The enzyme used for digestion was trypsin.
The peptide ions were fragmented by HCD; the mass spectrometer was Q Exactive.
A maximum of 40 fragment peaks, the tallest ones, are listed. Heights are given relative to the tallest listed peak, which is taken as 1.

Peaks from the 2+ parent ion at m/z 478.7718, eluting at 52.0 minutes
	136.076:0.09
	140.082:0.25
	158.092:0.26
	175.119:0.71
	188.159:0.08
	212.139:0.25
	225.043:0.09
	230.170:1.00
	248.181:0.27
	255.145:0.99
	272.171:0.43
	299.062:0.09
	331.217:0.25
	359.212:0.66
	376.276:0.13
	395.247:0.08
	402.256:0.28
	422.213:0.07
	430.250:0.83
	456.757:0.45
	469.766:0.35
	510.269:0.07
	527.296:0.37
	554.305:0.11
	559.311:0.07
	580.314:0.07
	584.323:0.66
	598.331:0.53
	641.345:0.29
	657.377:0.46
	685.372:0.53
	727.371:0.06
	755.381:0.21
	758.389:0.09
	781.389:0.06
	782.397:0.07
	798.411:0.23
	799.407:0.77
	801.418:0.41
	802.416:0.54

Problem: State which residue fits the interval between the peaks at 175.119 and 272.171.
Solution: gap=97.052; residue=proline (P); residue mass=97.053

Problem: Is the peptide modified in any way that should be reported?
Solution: Reportable modification: yes; a TMT 6/10/11-plex tag on the N-terminus.

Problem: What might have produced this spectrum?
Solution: [TMT6plex]-EAPGTPR (firm)

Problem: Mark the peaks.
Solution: 230.170 cleaved tag | 255.145 y2-17 | 430.250 b2 | 175.119 y1 | 359.212 b1 | 584.323 b4 | 685.372 b5 | 598.331 y6 | 657.377 a5 | 272.171 y2 | 469.766 precursor-18(2+) | 402.256 a2 | 158.092 y1-17 | 331.217 a1 | 510.269 y5-17 | 580.314 y6-18

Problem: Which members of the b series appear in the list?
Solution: b1, b2, b4 and b5.

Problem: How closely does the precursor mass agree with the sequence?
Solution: Expected m/z 478.7718; deviation +0.1 ppm.

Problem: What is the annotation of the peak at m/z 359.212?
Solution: m/z 359.212 is labelled b1, which refers to the first residue (E), charge 1+.

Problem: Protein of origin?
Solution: NHS-like protein 3 (NHSL3, Q9P206), residues 181 to 187.